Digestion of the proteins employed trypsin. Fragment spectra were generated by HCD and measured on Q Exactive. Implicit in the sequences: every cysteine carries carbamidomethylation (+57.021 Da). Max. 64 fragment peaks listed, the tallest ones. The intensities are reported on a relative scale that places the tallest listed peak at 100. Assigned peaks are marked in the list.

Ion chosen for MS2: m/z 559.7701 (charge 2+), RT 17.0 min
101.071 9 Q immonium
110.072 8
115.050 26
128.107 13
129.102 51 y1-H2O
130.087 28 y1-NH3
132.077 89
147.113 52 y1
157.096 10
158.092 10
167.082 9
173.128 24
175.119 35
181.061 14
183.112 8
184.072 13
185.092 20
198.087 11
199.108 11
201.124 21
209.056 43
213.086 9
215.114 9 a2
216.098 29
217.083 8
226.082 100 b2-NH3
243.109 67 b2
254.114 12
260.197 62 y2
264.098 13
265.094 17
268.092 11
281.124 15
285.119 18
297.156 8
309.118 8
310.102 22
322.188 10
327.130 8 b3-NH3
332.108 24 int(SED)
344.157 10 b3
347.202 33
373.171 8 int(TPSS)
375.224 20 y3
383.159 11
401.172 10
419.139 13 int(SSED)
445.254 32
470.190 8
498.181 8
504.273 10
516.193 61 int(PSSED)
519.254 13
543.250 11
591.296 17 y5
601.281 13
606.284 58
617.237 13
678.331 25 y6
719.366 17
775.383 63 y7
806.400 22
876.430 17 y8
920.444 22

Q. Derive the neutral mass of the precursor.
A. 1117.526 Da, the result of (m/z minus 1.00728) times 2.

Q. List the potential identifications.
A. {"NQTPSSEDLK": "99%"}

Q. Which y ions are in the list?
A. y1, y2, y3, y5, y6, y7 and y8.

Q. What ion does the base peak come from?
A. At m/z 226.082 the ion is b2-NH3, which denotes the first 2 residues (NQ), charge 1+ after loss of ammonia.

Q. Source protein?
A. Trehalase (Treh, Q9W2M2), residues 103 to 112.